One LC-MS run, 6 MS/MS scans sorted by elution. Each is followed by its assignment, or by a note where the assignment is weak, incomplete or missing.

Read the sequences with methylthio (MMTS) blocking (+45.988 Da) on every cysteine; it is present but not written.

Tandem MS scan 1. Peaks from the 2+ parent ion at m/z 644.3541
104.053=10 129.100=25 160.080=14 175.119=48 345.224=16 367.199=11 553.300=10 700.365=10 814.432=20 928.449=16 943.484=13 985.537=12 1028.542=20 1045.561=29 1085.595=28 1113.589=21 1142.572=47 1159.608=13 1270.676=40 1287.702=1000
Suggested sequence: KNPLLPEEAVR plus a sodium ion in place of a proton (+21.982 Da), site not determined
Estimated confidence: probable, 90%
Observed mass: 1286.694 Da
Identified fragments:
mz,ion
175.119,y1
345.224,y3
1045.561,y9
1159.608,y10
814.432,b7
943.484,b8
1113.589,b10
1028.542,y9-NH3
1142.572,y10-NH3
1085.595,a10
1287.702,prec

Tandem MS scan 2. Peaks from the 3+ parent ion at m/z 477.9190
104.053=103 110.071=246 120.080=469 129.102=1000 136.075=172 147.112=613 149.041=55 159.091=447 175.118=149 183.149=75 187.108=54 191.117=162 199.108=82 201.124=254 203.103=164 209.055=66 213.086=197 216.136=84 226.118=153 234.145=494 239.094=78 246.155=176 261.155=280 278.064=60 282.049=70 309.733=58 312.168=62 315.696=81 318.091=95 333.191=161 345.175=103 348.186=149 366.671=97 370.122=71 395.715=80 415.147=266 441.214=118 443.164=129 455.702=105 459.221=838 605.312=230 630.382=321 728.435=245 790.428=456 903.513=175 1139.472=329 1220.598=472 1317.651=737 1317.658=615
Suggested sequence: LPDSDLGKEIESK as its M+1 isotope
Estimated confidence: confident, 99%
Observed mass: 1430.735 Da (M+1 peak); Order taken from the database: D3-D5, G7-K8, E9-E11
Identified fragments:
mz,ion
147.112,y1
234.145,y2
605.312,y5
790.428,y7
395.715,y7++
903.513,y8
1220.598,y11
1317.651,y12
129.102,y1-H2O
216.136,y2-H2O
345.175,y3-H2O
183.149,a2
318.091,internal DSD
415.147,internal PDSD

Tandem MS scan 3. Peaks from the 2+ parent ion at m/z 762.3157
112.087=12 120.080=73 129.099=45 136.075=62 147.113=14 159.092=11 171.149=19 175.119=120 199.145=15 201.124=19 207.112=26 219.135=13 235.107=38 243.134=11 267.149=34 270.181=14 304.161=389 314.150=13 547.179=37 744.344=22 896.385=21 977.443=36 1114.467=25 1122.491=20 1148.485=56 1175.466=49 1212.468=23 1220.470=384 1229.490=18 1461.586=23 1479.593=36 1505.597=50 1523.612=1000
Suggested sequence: FFDDTDALSADER plus a sodium ion in place of a proton (+21.982 Da), site not determined
Estimated confidence: possible, 40%
Observed mass: 1522.617 Da
Identified fragments:
mz,ion
175.119,y1
304.161,y2
977.443,y9
1114.467,y10
1229.490,y11
547.179,b4
1220.470,b11
744.344,y7-NH3
1212.468,y11-NH3
267.149,a2
201.124,internal LS
112.087,R-NH3 immonium
120.080,F immonium

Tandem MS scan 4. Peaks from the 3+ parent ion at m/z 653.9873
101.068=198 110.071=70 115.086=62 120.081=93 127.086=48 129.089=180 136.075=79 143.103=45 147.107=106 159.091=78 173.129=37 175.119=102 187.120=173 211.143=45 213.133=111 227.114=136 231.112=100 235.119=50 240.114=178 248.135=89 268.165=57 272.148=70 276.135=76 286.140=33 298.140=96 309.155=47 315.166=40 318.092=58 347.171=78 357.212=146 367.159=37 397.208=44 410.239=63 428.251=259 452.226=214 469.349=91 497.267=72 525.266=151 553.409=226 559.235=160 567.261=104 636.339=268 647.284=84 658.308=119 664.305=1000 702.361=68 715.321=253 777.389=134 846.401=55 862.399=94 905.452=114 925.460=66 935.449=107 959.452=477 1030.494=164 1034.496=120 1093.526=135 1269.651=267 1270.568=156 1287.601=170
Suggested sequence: CPAVAAVGPIEQLPDYNR as its M+1 isotope
Estimated confidence: confident, 99%
Observed mass: 1958.940 Da (M+1 peak); Order taken from the database: C1-A3, V4-A6, P9-I10, Y16-N17
Identified fragments:
mz,ion
175.119,y1
452.226,y3
567.261,y4
664.305,y5
777.389,y6
905.452,y7
1034.496,y8
318.092,b3
559.235,b6
658.308,b7
715.321,b8
925.460,b10
647.284,y5-NH3
268.165,internal PAV
397.208,internal GPIE
410.239,internal PAVAA
136.075,Y immonium

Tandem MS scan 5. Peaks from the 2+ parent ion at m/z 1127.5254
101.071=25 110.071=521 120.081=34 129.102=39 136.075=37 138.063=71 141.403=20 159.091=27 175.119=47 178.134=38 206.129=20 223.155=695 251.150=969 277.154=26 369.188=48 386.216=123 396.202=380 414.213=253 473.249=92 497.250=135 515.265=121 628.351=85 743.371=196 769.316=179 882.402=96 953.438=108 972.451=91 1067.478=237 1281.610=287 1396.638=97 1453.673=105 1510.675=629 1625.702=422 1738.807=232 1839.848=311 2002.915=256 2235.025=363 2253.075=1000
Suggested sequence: HLYTLDGGDTINALCFSPNR as its M+1 isotope
Estimated confidence: confident, 99%
Observed mass: 2253.036 Da (M+1 peak); Order taken from the database: H1-L2, T10-I11, C15-F16, P18-N19
Identified fragments:
mz,ion
175.119,y1
386.216,y3
473.249,y4
769.316,y6
882.402,y7
953.438,y8
1067.478,y9
1281.610,y11
1396.638,y12
1453.673,y13
1510.675,y14
1625.702,y15
1738.807,y16
1839.848,y17
2002.915,y18
251.150,b2
414.213,b3
515.265,b4
628.351,b5
743.371,b6
972.451,b9
369.188,y3-NH3
396.202,b3-H2O
497.250,b4-H2O
223.155,a2
277.154,internal LY
110.071,H immonium
120.081,F immonium
136.075,Y immonium

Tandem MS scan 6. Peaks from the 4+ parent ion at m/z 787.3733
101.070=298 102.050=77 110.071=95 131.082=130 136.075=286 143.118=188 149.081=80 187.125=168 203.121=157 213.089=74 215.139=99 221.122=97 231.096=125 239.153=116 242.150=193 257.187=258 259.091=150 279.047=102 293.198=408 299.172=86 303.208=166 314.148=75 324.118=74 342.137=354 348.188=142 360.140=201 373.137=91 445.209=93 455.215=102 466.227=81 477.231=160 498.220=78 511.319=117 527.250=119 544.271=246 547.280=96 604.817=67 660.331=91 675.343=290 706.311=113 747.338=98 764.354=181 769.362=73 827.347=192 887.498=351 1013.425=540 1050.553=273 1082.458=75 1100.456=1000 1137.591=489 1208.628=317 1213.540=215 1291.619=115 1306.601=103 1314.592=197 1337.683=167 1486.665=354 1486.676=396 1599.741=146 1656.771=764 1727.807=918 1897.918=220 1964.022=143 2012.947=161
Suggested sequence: TTQNVYGLQEN[+0.9840]GIAGICEASYVIQEDRK
Estimated confidence: probable, 85%
Observed mass: 3145.464 Da; Order taken from the database: T1-N4, Y6-G7, L8-E10, V22-I23, E25-D26, R27-K28
Identified fragments:
mz,ion
303.208,y2
547.280,y4
675.343,y5
887.498,y7
1050.553,y8
1137.591,y9
1208.628,y10
604.817,y10++
1337.683,y11
1486.665,y12
1599.741,y13
1656.771,y14
1727.807,y15
1897.918,y17
2012.947,y18
445.209,b4
544.271,b5
764.354,b7
1306.601,b12
660.331,y11-H2O++
527.250,b5-NH3
747.338,b7-NH3
242.150,internal LQ
279.047,internal CE
299.172,internal GLQ
373.137,internal QEN[+0.9840]
101.070,Q immonium
136.075,Y immonium

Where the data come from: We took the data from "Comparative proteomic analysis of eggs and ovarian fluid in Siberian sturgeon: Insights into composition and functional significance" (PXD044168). The sample analysed here came from Acipenser baerii. The peptides come from proteins digested with trypsin. Instrument: Orbitrap Exploris 480.